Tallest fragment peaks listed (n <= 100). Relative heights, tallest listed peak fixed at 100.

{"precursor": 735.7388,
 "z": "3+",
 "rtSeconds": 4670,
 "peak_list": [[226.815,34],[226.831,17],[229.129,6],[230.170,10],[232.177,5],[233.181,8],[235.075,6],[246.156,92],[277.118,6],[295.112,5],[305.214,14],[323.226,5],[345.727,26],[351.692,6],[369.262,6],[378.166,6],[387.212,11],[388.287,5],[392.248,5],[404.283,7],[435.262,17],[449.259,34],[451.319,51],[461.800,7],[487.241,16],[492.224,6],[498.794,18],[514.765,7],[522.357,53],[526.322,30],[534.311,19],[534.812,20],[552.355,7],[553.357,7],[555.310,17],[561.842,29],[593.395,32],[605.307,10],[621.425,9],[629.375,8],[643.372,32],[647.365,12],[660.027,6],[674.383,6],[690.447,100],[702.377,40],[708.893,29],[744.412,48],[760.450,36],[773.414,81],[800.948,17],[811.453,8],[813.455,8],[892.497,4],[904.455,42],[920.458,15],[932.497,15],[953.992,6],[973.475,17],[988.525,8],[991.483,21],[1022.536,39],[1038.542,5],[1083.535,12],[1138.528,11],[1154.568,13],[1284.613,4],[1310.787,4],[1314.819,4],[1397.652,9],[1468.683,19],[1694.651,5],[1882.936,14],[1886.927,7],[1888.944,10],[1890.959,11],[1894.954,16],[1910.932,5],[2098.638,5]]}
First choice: (+304.21)-K(+304.21)ANEAYMALIMDAR
How sure: 65%
Also possible: (+304.21)-K(+304.21)ANEAYMALLMDAR [35%]
The sequence fits with Ile and with Leu.
Precursor neutral mass: 2204.195 Da
Explained peaks, assuming the first:
y2-NH3 229.13
y2 246.16
tag ion 305.21
b1²⁺ 369.26
b3²⁺ 461.80
y4 492.22
b4²⁺ 526.32
b5²⁺ 561.84
y5 605.31
b6²⁺ 643.37
b7²⁺ 708.89
b8²⁺ 744.41
b9²⁺ 800.95
y9 1083.54
y10 1154.57
y12 1397.65
y13 1468.68
Likely co-fragmented peptide: (+304.21)-SYFAMSM(+15.99)FETPAAK(+304.21), 3+, precursor 735.71. Ions: y1 451.32, y2 522.36, b2 555.31, y3 593.40, y4 690.45, b3 702.38, b4 773.41, b5 904.46, b6 991.48, b7 1138.53

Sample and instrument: Peptides were generated by digestion with trypsin. The experiment used Orbitrap Fusion Lumos as its mass spectrometer.